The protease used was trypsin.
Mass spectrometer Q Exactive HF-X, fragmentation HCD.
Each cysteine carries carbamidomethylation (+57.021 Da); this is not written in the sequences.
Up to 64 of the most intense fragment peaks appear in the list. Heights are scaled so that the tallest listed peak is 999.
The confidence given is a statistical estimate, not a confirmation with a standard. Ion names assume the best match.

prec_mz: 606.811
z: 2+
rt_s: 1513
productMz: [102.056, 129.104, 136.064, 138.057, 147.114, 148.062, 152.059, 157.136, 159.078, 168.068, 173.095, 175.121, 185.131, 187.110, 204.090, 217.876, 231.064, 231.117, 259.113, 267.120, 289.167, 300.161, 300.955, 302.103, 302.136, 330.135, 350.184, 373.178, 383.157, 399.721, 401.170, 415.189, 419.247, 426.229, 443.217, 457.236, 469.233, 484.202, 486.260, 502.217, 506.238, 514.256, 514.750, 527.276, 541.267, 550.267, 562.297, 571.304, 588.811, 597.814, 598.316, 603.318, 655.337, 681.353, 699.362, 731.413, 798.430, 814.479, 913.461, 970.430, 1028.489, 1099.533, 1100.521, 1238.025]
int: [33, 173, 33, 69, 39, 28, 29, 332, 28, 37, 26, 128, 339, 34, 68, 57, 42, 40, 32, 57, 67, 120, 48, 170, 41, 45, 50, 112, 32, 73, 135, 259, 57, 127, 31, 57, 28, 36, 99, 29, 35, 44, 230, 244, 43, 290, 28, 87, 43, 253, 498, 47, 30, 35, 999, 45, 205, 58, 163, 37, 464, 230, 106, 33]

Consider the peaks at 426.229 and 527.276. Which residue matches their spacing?
A residue mass of 101.048, that of threonine (T), matches the observed gap of 101.047.

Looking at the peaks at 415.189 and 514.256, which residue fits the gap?
The separation is 99.067, consistent with valine (V) at residue mass 99.068.

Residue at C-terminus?
R, arginine.

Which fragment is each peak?
| m/z | ion |
|---|---|
| 699.362 | y6 |
| 598.316 | y5 |
| 1028.489 | y9 |
| 185.131 | b2 |
| 157.136 | a2 |
| 550.267 | y10(2+) |
| 415.189 | b4 |
| 597.814 | parent-H2O(2+) |
| 527.276 | y4 |
| 1099.533 | y10 |
| 514.750 | y9(2+) |
| 798.430 | y7 |
| 302.103 | internal-ADD |
| 913.461 | y8 |
| 401.170 | internal-ADDV |
| 175.121 | y1 |
| 426.229 | y3 |
| 300.161 | b3 |
| 486.260 | a5 |
| 399.721 | y7(2+) |
| 289.167 | y2 |
| 457.236 | y8(2+) |
| 350.184 | y6(2+) |
| 330.135 | internal-DDV |
| 514.256 | b5 |
| 541.267 | y10-H2O(2+) |
| 231.064 | internal-DD |
| 506.238 | y9-NH3(2+) |
| 681.353 | y6-H2O |
| 173.095 | internal-TA |

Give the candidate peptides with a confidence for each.
IADDVTATHNR
How sure: near certain, 99%
Other contenders: -

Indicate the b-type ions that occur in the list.
b2, b3, b4 and b5.

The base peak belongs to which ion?
m/z 699.362 is labelled y6, which refers to the last 6 residues (TATHNR), charge 1+.

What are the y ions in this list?
y1, y2, y3, y4, y5, y6, y7, y8, y9 and y10.

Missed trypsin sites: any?
Zero missed sites.